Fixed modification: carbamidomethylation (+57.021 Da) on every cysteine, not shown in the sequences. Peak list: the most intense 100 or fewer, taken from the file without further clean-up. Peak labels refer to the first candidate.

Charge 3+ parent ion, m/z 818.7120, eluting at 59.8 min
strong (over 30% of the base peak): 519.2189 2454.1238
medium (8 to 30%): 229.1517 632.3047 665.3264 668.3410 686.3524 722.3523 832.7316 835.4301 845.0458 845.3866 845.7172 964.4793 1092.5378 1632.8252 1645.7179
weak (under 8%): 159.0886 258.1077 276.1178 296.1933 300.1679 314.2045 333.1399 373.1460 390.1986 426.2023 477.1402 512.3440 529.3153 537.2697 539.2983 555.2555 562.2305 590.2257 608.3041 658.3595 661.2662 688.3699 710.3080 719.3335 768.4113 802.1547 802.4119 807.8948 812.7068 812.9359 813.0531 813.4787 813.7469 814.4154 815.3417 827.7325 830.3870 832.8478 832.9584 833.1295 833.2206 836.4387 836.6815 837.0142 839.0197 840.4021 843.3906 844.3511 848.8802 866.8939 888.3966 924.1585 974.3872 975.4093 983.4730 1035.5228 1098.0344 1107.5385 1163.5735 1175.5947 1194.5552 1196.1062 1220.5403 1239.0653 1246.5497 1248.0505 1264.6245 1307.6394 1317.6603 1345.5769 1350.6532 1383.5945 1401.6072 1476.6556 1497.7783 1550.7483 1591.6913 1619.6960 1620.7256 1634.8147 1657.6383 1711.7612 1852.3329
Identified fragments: 390.20 (y4), 477.14 (b5), 537.27 (y5), 562.23 (a6), 590.23 (b6), 608.30 (y6), 661.27 (b7), 665.33 (y7), 722.35 (y8), 812.71 (prec-18^3), 813.05 (prec-17^3), 835.43 (y9), 836.44 (y9 isotope), 840.40 (y18^2), 888.40 (b9), 964.48 (y10), 1035.52 (y11), 1092.54 (y12), 1098.03 (y23^2), 1163.57 (y13), 1264.62 (y14), 1345.58 (b14-17), 1401.61 (b15-18), 1619.70 (b17), 2454.12 (prec)
Possible identities:
1) GSDCGIANINTSTAGAEIGGAFGGEK [very strong]
Elemental formula: C100H160N30O40S
Monoisotopic mass: 2453.1129 Da
Precursor mass error: +0.5 ppm
Intensity explained: 38%
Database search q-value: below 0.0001
Source protein: NAD-dependent aldehyde dehydrogenase (CPM_0623, A0A1N5TPY2)
Protein positions: 448-473
Protein's organism: Cuniculiplasma divulgatum
Neutral mass: 2453.114 Da
Residues the ladder does not order: G1-D3, C4-G5, N10-S12, G23-K26

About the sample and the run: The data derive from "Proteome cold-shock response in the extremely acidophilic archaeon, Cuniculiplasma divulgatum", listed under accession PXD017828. The origin of the sample is Cuniculiplasma divulgatum. The sample: strain: S5 (JCM 30642T); material: cells; medium: modified DSMZ medium 88. The digesting enzyme was trypsin.